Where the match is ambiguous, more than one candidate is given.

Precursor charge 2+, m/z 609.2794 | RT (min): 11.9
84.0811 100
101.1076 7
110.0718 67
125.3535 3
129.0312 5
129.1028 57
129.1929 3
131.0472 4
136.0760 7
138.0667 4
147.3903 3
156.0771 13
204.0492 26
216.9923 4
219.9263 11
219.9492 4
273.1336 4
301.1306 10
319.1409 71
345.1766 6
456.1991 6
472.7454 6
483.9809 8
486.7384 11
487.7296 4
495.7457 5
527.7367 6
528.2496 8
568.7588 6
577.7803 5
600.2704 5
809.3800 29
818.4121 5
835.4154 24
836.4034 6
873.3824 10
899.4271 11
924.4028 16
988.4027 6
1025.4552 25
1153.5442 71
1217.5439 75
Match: KTDM(+15.99)NRHHY 0.98
Modified residues: oxidation on M4; Molecular formula: C50H76N18O16S; Mass error: +2.9 ppm; Matched intensity: 63%; Bond coverage: 4 of 8; Protein's organism: Homo sapiens; Observed mass: 1216.544 Da; Order taken from the database: K1-T2, M4-R6, H8-Y9
Explained peaks: y2+ 319.1409, y3+ 456.1991, y6+ 873.3824, y7+ 988.4027, b3+ 345.1766, b7+ 899.4271, y2-H2O+ 301.1306, y6-CH4SO+ 809.3800, y7-CH4SO+ 924.4028, y8-CH4SO+ 1025.4552, b7-CH4SO+ 835.4154, a1+ 101.1076, precursor-H2O++ 600.2704, precursor+ 1217.5439, imm. K-NH3 84.0811, imm. H 110.0718, imm. Y 136.0760

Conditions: Sample origin: Homo sapiens. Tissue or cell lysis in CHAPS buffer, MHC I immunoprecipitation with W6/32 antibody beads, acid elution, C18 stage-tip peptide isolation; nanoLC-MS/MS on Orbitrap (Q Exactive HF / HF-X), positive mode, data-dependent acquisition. Experimental condition: extract: MHC class I immunoprecipitated peptides. Enzyme: none (no digestion step).